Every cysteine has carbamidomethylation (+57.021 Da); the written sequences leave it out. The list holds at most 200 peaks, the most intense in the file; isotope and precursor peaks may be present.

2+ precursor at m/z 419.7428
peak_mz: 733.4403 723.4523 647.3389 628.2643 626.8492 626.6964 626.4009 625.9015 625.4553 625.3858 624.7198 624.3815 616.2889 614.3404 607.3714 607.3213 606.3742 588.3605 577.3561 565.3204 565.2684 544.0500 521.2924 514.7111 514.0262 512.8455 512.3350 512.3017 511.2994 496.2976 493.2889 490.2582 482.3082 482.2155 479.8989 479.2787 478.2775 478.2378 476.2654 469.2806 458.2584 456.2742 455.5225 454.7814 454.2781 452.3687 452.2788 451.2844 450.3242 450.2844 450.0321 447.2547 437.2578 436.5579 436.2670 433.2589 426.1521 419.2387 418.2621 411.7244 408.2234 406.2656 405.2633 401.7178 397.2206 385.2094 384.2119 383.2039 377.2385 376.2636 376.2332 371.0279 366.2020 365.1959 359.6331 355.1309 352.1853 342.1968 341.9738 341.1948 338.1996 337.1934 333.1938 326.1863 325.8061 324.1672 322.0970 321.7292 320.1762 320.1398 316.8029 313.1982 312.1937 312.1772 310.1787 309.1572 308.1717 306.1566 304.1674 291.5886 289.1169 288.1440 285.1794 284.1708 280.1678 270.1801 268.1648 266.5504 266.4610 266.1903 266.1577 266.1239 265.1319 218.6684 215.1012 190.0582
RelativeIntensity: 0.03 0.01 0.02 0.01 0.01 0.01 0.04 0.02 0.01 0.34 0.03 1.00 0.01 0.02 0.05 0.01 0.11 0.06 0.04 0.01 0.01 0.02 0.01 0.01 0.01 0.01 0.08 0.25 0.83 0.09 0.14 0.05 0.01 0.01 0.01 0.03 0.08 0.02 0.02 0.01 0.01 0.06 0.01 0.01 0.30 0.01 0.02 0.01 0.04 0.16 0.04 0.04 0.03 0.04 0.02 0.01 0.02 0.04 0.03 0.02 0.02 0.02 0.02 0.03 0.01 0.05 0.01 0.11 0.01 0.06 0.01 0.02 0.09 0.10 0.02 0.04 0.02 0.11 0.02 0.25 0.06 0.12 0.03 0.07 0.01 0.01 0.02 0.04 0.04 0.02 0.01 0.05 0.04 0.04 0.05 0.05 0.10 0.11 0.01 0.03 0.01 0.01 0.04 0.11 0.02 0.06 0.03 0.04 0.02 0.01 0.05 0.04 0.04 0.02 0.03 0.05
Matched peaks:
y2: 284.1708
y3: 341.1948
y4: 454.2781
y5: 511.2994
y6: 624.3815
y7: 723.4523
b2: 215.1012
b4: 385.2094
y3-NH3: 324.1672
y4-H2O: 436.2670
y4-NH3: 437.2578
b3-H2O: 310.1787
internal VLG: 270.1801
internal LGH: 308.1717
internal GLGH: 365.1959
y3 isotope: 342.1968
y5 isotope: 512.3017
y6 isotope: 625.3858
Peptide: DVLGLGHK
Assignment confidence: 99%
Modifications: none
Formula: C37H63N11O11
Calculated mass: 837.4709 Da
Mass error: +0.2 ppm
Explained intensity: 53%
Neutral mass: 837.471 Da
Order not shown by the fragments: H7-K8

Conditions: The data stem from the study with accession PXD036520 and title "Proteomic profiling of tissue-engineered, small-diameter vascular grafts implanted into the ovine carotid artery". Taxonomy: Ovis aries. Digest: trypsin. Instrument of acquisition: timsTOF Pro.